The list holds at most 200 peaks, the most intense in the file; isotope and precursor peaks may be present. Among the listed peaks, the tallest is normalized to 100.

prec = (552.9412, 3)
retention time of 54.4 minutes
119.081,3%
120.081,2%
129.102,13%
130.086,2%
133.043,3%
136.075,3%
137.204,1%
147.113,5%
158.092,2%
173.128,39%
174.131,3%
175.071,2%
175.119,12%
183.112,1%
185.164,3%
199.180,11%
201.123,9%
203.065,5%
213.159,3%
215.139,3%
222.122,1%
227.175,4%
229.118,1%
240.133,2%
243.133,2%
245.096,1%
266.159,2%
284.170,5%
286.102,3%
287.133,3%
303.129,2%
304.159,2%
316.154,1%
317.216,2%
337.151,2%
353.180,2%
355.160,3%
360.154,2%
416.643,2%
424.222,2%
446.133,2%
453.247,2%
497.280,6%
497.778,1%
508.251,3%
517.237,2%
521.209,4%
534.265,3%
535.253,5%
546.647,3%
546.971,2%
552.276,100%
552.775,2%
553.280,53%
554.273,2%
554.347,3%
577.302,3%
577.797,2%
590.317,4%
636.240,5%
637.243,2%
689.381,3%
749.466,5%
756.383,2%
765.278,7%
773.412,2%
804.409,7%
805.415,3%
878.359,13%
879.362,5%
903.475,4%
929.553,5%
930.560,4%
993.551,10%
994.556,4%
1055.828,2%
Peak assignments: 147.113 y1; 284.170 y2; 749.466 y7; 993.551 y9; 497.280 y9²⁺; 577.302 y10²⁺; 201.123 b2; 316.154 b3; 129.102 y1-H2O; 130.086 y1-NH3; 266.159 y2-H2O; 929.553 y9-CH4SO; 183.112 b2-H2O; 173.128 a2; 133.043 imm. C(cam); 174.131 a2 iso1; 497.778 y9²⁺ iso1; 930.560 y9-CH4SO iso1; 994.556 y9 iso1
Match: SLDSTC(cam)PM(ox)GPVLVHK, secure, 99%
Modified residues: carbamidomethylation on C6 and oxidation on M8
Molecular formula: C70H117N19O23S2
Matched intensity: 27%
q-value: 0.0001
Protein's organism: Bacillus atrophaeus
Neutral mass: 1655.802 Da
Residues whose order the peaks leave open: S1-L2, S4-T5, P7-M8, G9-V13
Another precursor seems to contribute: SDVDVSADGLK (2+), giving 203.065 b2; 317.216 y3; 590.317 y6; 689.381 y7; 804.409 y8; 903.475 y9

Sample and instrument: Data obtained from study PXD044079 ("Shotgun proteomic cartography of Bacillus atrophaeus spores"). The specimen is from Bacillus atrophaeus ATCC 9372. Sample conditions: strain: ATCC 9372; material: spores; extract: SDS-PAGE single band, trypsin digest. The protease used was trypsin. Data were collected on Q Exactive HF.